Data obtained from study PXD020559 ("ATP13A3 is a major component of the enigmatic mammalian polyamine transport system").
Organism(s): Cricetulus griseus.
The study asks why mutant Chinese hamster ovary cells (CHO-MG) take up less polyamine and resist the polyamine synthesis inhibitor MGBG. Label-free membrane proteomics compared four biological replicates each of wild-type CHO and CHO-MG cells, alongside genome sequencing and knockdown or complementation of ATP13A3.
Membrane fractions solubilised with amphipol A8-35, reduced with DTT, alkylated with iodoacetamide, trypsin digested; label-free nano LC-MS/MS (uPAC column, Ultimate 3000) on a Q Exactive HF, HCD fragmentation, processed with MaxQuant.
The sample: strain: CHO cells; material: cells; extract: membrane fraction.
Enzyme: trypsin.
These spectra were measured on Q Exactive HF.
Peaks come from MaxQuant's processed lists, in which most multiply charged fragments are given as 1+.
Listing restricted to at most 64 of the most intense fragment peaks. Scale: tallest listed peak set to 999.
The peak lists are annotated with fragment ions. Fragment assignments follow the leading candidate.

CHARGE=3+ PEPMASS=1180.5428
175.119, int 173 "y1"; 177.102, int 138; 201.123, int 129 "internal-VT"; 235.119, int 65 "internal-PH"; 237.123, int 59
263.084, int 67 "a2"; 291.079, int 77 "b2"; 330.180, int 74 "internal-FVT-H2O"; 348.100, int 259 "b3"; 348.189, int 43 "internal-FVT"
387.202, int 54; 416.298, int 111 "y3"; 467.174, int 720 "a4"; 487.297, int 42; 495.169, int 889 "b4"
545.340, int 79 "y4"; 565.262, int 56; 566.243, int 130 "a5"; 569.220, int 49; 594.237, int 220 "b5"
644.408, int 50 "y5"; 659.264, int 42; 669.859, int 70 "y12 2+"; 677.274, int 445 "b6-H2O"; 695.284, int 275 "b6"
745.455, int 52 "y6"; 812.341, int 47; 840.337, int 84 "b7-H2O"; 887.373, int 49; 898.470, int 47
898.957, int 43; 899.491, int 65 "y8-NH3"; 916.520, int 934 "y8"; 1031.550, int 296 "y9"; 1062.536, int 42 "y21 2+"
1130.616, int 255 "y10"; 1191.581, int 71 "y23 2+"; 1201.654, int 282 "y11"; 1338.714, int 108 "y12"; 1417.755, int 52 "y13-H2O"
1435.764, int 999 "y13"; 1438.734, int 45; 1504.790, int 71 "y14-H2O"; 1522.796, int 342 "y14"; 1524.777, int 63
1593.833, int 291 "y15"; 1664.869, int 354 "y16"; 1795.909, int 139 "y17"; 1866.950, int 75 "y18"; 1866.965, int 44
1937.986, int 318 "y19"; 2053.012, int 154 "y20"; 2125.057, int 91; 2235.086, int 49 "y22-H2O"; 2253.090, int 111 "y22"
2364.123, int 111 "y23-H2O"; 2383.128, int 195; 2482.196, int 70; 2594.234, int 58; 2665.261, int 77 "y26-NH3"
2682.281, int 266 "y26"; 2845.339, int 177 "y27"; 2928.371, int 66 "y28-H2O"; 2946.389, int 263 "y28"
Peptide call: C[Pyro-carbamidomethyl]FGFVTYSNVEEADAAMAASPHAVDGNTVELKR
Chance of being right: 0.75
Could also be: something else - 0.25
Observed mass: 3538.607 Da